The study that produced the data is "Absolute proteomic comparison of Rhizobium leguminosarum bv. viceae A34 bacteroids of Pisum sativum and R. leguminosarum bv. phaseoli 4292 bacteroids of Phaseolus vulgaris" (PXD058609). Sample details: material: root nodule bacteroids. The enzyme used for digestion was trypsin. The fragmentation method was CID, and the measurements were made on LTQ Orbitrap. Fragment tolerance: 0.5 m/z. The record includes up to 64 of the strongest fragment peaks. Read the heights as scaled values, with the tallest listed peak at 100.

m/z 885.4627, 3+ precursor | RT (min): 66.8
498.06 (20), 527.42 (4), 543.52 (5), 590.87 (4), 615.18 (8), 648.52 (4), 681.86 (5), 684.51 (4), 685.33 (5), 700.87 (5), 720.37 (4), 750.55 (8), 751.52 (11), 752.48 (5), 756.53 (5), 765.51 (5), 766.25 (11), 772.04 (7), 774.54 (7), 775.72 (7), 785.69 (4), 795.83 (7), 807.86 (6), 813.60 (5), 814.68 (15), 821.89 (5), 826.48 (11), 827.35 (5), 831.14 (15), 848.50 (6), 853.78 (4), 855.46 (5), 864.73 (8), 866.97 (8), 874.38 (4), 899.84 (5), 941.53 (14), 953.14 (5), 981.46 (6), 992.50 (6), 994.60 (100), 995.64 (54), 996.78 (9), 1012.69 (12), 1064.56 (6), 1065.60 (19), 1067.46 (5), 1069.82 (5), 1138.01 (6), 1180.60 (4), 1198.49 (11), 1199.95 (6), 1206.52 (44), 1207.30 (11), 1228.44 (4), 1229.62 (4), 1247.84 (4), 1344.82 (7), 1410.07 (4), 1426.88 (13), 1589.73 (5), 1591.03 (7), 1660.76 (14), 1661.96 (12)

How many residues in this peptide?
It contains 24 residues.

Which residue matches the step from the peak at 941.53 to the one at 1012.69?
The peaks are 71.16 apart, matching alanine (A) with residue mass 71.04.

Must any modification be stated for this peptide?
None to report.

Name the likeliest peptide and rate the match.
ITEAIREQAGELDYAPAFQLGHPK
Estimated confidence: high

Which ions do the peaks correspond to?
498.06 y9(2+) or b9-18(2+), 684.51 b6, 826.48 y7, 827.35 y7 isotope, 831.14 b15(2+), 941.53 b8, 994.60 y9, 995.64 y9 isotope, 1012.69 b9, 1065.60 y10, 1180.60 b11-18, 1198.49 b11, 1206.52 b22(2+), 1426.88 b13, 1589.73 b14, 1660.76 b15

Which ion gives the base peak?
The annotation at m/z 994.60 is y9, which stands for the last 9 residues (PAFQLGHPK), charge 1+.